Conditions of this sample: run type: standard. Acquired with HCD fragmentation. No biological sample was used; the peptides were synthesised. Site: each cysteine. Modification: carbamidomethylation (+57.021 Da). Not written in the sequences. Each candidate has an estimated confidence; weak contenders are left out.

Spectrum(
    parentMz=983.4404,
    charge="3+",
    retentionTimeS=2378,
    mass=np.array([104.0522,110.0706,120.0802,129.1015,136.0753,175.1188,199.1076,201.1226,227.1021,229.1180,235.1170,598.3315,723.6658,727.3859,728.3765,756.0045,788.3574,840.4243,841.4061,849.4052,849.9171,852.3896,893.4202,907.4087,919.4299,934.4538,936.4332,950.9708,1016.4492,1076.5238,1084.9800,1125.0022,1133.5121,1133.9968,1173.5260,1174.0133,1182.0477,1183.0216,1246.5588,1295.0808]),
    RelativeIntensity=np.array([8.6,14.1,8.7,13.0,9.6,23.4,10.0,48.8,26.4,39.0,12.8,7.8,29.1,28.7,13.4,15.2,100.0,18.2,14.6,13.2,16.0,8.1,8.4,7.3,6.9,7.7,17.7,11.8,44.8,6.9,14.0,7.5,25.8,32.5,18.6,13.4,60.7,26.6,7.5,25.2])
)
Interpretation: DLMPEPPHCSSPGSGWGRGTDEYFIR [strong, 90%]
Chemical formula: C128H186N36O41S2
Calculated monoisotopic mass: 2947.3018 Da
Bond coverage: 12 of 25
Peak identities: y21 2+ 1182.05, a2 201.12, y18 2+ 1016.45, b2 229.12, y5 727.39, internal-PE 227.10, y20 2+ 1133.51, y23 2+ 1295.08, y1 175.12, y21-NH3 2+ 1173.53, y17 2+ 936.43, imm. H 110.07, y19 2+ 1084.98, y15 2+ 849.41, internal-PH 235.12, internal-PE-CO 199.11, imm. Y 136.08, imm. F 120.08, imm. M 104.05, y4 598.33, y22 2+ 1246.56, y20-NH3 2+ 1125.00, y24 3+ 907.41